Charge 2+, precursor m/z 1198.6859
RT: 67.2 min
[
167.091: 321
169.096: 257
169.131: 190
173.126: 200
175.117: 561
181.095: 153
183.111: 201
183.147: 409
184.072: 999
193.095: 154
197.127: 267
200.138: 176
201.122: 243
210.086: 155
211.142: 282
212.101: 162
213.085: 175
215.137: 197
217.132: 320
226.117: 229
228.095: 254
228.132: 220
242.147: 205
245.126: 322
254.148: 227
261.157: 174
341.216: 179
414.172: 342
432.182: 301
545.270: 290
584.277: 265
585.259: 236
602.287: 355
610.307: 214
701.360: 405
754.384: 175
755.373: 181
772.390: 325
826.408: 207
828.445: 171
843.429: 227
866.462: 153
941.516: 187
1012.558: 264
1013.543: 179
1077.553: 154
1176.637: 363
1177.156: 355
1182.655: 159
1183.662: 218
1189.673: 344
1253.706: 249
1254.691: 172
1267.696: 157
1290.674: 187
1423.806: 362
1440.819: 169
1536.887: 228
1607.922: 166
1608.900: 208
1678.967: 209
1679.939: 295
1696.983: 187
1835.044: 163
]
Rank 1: [+57.0215]-STWLGVAALGLAAVALGTVAWRR
Conf.: 40%
Observed mass: 2395.357 Da
Labelled peaks: y1 at 175.117, y14 at 1440.819, b3 at 432.182, b4 at 545.270, b5 at 602.287, b6 at 701.360, b7 at 772.390, b8 at 843.429, b10 at 1013.543, b17 at 1608.900, y7-NH3 at 828.445, y8-NH3 at 941.516, y9-NH3 at 1012.558, y11-NH3 at 1182.655, y12-NH3 at 1253.706, y14-NH3 at 1423.806, y15-NH3 at 1536.887, y16-NH3 at 1607.922, y17-NH3 at 1678.967, y19-NH3 at 1835.044, b2-H2O at 228.095, b3-H2O at 414.172, b5-H2O at 584.277, b7-H2O at 754.384, parent-H2O^2 at 1189.673, internal TV-CO at 173.126, internal TV-H2O at 183.111, internal TV at 201.122, internal GVA at 228.132, internal VAA at 242.147, internal LGVA at 341.216, y11-NH3 iso1 at 1183.662

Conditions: Runs compare knockout and wild-type samples across two acquisition batches. The later batch pairs liver and lung samples from individual knockout and wild-type animals; the earlier batch splits samples into H and L groups. The sample: genotype: wild type. Digestion of the proteins employed trypsin. Fragmentation = HCD.